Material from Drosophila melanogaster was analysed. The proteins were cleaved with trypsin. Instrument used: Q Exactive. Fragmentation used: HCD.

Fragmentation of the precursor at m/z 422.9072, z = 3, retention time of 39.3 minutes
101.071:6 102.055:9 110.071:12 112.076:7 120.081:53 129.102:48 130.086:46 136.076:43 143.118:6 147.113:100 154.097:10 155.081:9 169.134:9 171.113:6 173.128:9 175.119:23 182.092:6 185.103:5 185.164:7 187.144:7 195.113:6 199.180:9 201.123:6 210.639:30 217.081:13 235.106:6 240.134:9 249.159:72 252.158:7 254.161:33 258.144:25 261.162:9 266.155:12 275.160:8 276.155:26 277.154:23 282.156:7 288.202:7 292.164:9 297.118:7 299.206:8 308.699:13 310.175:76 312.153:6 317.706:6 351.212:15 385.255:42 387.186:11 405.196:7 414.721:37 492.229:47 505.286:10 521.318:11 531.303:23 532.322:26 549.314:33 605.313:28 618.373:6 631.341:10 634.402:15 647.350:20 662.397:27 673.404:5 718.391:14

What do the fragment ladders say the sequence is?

With a charge of 3+, the precursor at m/z 422.9072 amounts to 1265.700 Da as a neutral molecule.

y ladder from the C-terminus, baseline water + proton = 19.018:
y1 147.113: +128.095 = K
y2 276.155: +129.042 = E
y3 405.196: +129.041 = E
y4 492.229: +87.033 = S
y5 605.313: +113.084 = L/I
y6 718.391: +113.078 = L/I
Delta mass, final y ion to intact peptide (MH+): 548.32 = a stretch that the mass alone does not identify

Reading the b ions from the N-terminus, with a proton (1.007) as the start:
b2 254.161: +253.154 = a gap that may be P + R (this step gives no order)
b3 351.212: +97.051 = P
b5 549.314: +198.102 = a gap that may be P + T (this step gives no order)
b6 662.397: +113.083 = L/I

From these steps alone: <gap 253.154>P<gap 198.102>LLSEEK. L is written for L/I.

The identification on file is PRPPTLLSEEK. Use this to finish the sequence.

253.154: PR, 253.154 by calculation
198.102: PT, 198.100 by calculation
The peptide's calculated mass is 1265.698 Da.

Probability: 99%
Annotation:
- y1, 147.113
- y2, 276.155
- y3, 405.196
- y4, 492.229
- y5, 605.313
- y6, 718.391
- b2, 254.161
- b3, 351.212
- b5, 549.314
- b5 2+, 275.160
- b6, 662.397
- y1-H2O, 129.102
- y1-NH3, 130.086
- y2-H2O, 258.144
- y3-H2O, 387.186
- b5-H2O, 531.303
- b5-H2O 2+, 266.155
- a5, 521.318
- a6, 634.402
- imm(E), 102.055